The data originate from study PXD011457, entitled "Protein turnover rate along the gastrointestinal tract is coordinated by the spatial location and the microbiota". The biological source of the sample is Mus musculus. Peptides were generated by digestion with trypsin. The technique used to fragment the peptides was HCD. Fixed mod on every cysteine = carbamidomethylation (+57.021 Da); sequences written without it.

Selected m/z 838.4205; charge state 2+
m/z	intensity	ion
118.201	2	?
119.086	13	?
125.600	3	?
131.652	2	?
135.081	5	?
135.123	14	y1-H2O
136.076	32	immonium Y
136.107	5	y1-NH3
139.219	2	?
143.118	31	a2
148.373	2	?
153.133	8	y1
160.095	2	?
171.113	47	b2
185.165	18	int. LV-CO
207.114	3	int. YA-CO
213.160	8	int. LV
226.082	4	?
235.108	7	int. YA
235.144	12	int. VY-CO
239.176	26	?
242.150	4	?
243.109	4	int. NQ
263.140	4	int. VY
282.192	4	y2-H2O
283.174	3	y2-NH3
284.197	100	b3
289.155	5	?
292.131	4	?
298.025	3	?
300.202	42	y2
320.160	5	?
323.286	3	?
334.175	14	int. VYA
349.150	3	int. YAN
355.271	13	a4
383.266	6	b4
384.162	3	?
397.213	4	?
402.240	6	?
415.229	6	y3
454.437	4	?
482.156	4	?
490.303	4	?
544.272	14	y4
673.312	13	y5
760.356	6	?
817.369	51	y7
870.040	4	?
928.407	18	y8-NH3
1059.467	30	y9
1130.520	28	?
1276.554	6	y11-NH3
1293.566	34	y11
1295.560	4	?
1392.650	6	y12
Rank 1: GLLVYANQGSEEDFK(+6.02)
ID confidence: firm
Alternatives: n/a
Modifications: a heavy SILAC label on K15; Monoisotopic mass: 1674.8196 Da; Matched intensity: 78%; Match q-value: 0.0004; Taxon: Mus musculus; Measured neutral mass: 1674.826 Da